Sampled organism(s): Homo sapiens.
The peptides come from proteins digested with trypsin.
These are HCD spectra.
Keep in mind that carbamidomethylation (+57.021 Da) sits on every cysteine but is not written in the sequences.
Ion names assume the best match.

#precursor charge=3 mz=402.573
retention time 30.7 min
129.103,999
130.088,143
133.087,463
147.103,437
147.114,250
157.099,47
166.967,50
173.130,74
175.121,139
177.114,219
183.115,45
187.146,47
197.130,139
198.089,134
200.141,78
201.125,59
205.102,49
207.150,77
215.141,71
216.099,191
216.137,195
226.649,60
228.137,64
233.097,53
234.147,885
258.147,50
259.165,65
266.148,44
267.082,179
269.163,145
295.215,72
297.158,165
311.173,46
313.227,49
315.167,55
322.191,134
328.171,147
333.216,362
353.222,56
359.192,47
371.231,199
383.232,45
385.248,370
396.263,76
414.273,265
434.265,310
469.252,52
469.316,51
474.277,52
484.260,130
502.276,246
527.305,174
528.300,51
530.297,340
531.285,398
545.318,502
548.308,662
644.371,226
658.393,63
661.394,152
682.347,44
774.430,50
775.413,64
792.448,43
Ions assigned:
- 147.114: y1 +K
- 234.147: y2 +S
- 333.216: y3 +V
- 434.265: y4 +T
- 548.308: y5 +N
- 661.394: y6 +L
- 200.141: b2 +AK
- 313.227: b3 +L
- 414.273: b4 +T
- 545.318: b5 +M
- 530.297: b10++
- 129.103: y1-H2O
- 130.088: y1-NH3
- 216.137: y2-H2O
- 531.285: y5-NH3
- 266.148: y5-NH3++
- 644.371: y6-NH3
- 774.430: y7-H2O
- 775.413: y7-NH3
- 183.115: b2-NH3
- 295.215: b3-H2O
- 396.263: b4-H2O
- 527.305: b5-H2O
- 173.130: internal TV-CO
- 187.146: internal LT-CO
- 197.130: internal LT-H2O
- 198.089: internal NT-H2O
- 201.125: internal TV
- 205.102: internal TM-CO
- 215.141: internal LT
- 216.099: internal NT
- 228.137: internal LN
- 233.097: internal TM
- 297.158: internal NTV-H2O
- 315.167: internal NTV
- 474.277: internal KLTM
Assignment: AKLTMLNTVSK 0.99
Calculated monoisotopic mass: 1204.6849 Da; Source protein: Endophilin-A2 (SH3GL1, Q99961); Location: 66-76